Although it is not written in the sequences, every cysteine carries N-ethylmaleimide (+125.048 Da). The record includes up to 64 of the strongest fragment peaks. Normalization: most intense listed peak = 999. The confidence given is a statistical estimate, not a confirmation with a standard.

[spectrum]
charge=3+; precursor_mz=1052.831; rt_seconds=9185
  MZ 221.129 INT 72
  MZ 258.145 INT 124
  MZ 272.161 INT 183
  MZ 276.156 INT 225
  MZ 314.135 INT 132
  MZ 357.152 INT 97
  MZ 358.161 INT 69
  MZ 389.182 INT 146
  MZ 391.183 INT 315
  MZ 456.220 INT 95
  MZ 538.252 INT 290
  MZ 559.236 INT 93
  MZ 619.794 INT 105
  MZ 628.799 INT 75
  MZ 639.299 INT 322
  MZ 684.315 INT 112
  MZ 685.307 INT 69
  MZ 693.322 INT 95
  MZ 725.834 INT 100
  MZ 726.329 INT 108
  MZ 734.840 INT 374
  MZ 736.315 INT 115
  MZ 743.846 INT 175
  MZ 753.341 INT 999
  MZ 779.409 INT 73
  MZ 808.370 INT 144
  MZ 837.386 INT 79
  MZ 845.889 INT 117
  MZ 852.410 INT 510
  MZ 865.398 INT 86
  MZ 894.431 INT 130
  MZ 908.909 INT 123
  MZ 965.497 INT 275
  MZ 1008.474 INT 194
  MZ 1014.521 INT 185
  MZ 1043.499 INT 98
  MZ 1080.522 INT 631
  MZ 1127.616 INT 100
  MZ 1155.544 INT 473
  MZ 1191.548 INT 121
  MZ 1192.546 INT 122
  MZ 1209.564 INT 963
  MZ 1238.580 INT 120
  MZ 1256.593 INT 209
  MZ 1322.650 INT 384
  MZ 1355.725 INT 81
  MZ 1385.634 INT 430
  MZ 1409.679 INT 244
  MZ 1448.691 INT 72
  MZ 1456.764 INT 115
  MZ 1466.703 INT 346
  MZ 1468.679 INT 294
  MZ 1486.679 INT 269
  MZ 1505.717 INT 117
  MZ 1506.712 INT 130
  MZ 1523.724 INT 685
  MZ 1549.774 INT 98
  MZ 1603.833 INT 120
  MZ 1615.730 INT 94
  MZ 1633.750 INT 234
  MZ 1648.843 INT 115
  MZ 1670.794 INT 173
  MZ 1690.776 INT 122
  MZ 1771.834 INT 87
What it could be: {"SLAVGDHVDNFTETFGGSLEDLVNTFDEK": "very high"}
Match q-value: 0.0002 | Protein: LD08195p (Unc-76, Q9W525) | Protein positions: 126-154 | Taxon: Drosophila melanogaster | Neutral mass: 3155.471 Da | Order not fixed by the main ion series: S1-A3, V4-V8, E28-K29
Ions assigned:
753.34: y6
1209.56: y10
1523.72: y14
1080.52: y9
852.41: y7
1155.54: b11
1385.63: b13
1322.65: y11
734.84: b14-H2O(2+)
1466.70: y13
639.30: y5
391.18: y3
1468.68: b14-H2O
538.25: y4
965.50: y8
1486.68: b14
1409.68: y12
1633.75: b15
276.16: y2
1256.59: b12
1008.47: b10
272.16: b3
743.85: b14(2+)
1670.79: y15
808.37: b15-H2O(2+)
1506.71: y14-H2O isotope
894.43: b9
258.15: y2-H2O
908.91: b18-H2O(2+)
1690.78: b16
1192.55: y10-NH3
1191.55: y10-H2O
1238.58: b12-H2O
1505.72: y14-H2O
845.89: b16(2+)
736.32: y6-NH3
684.32: b13-H2O(2+)
619.79: b12-H2O(2+)
693.32: b13(2+)
1615.73: b15-H2O
1771.83: y16
865.40: b17-H2O(2+)
628.80: b12(2+)
779.41: b8
1448.69: y13-H2O
358.16: int LED

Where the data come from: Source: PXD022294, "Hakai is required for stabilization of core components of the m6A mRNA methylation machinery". The sample analysed here came from Drosophila melanogaster. Sample details: strain: S2R+; material: cells; silac mix: Hakai knockdown (heavy) vs lacZ control knockdown (light), forward. For digestion, trypsin was used. Note that the data were acquired on Q Exactive Plus with HCD fragmentation.